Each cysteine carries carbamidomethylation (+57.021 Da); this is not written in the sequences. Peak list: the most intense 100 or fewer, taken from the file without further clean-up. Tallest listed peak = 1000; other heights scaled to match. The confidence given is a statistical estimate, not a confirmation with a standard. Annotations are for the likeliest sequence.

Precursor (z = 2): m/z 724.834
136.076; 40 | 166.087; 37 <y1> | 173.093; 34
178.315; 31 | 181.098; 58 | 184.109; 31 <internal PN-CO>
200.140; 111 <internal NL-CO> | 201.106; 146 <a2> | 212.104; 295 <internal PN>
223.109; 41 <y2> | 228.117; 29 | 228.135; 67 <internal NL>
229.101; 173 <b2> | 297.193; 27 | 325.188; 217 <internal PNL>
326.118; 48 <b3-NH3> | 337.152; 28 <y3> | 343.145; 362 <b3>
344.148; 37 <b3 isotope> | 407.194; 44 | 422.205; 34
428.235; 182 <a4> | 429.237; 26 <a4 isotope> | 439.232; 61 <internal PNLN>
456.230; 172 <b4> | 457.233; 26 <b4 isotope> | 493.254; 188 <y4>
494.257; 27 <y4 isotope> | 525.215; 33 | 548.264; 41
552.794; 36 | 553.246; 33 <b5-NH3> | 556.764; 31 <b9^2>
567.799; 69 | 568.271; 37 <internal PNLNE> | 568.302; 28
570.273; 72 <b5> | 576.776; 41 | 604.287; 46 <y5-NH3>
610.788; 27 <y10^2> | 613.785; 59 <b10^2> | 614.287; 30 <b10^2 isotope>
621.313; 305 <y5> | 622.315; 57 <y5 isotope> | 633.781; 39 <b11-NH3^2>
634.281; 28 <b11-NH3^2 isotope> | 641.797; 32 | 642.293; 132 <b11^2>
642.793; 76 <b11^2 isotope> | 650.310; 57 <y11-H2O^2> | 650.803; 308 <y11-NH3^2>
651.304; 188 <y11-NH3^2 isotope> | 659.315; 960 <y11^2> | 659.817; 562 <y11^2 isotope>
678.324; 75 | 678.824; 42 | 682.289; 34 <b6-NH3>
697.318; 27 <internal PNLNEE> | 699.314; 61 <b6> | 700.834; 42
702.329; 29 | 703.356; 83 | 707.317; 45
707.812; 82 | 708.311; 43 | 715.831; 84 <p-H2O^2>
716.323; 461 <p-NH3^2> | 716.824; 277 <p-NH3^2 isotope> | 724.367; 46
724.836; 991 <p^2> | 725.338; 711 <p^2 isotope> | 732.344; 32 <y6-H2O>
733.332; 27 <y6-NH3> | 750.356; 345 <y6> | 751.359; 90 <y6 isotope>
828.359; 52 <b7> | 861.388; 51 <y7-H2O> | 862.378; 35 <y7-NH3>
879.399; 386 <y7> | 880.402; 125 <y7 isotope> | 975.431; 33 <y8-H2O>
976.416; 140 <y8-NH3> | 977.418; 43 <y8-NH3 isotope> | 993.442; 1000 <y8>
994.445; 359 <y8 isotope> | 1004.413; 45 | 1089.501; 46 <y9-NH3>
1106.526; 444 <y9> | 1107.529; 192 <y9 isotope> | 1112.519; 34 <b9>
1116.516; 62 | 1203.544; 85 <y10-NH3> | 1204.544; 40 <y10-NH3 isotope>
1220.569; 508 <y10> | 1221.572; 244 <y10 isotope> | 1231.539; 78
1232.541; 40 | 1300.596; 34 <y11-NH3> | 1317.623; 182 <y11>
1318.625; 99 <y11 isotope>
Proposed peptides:
1. MPNLNEEQRNGF (0.99)
Molecular formula: C60H93N19O21S; Protein match: Immunoglobulin G-binding protein A (spa, P38507); Order not fixed by the main ion series: none

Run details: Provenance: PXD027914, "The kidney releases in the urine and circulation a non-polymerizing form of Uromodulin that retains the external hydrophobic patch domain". The biological material was derived from Homo sapiens. Sample details: method: Orbitrap Fusion Lumos, chymotrypsin digest, EThcD. The proteins were cleaved with chymotrypsin. Fragmentation was carried out by HCD.